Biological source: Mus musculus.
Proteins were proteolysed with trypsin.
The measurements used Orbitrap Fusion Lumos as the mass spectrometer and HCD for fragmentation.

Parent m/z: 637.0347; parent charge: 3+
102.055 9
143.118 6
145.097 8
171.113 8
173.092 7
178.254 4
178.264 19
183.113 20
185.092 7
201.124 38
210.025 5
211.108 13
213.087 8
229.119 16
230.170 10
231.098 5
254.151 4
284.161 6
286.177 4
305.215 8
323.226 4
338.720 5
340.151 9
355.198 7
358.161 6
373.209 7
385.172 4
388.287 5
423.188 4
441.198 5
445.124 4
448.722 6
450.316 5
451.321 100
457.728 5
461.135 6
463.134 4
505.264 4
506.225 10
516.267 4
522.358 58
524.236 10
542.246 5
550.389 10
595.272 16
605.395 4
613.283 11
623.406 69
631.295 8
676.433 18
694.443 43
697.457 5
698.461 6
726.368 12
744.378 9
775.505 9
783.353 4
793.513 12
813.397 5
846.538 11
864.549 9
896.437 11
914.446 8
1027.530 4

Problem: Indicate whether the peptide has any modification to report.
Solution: Yes, modified as follows: a TMTpro tag on K16.

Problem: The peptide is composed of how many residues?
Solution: It has 16 residues.

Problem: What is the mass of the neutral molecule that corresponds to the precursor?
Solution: 1908.082 Da [(m/z − 1.00728) × 3].

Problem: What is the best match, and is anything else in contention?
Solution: EVETTALSTIAVATAK(tmtpro) - confident, 99%

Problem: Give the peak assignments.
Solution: y1 at 451.321 | y2 at 522.358 | y3 at 623.406 | y4 at 694.443 | y5 at 793.513 | y6 at 864.549 | b2 at 229.119 | b3 at 358.161 | b6 at 631.295 | b7 at 744.378 | y3-H2O at 605.395 | y4-H2O at 676.433 | y4-H2O(2+) at 338.720 | y5-H2O at 775.505 | y6-H2O at 846.538 | b2-H2O at 211.108 | b3-H2O at 340.151 | b4-H2O at 441.198 | b5-H2O at 542.246 | b6-H2O at 613.283 | b7-H2O at 726.368 | b8-H2O at 813.397 | b9-H2O at 914.446 | b10-H2O at 1027.530 | a1 at 102.055 | a2 at 201.124 | int AV-CO at 143.118 | int TA-CO at 145.097 | int AV at 171.113 | int TA at 173.092 | int ET-H2O at 213.087 | int ET at 231.098 | int TAL at 286.177 | int TALS at 373.209 | tag ion at 305.215

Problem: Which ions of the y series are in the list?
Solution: y1, y2, y3, y4, y5 and y6.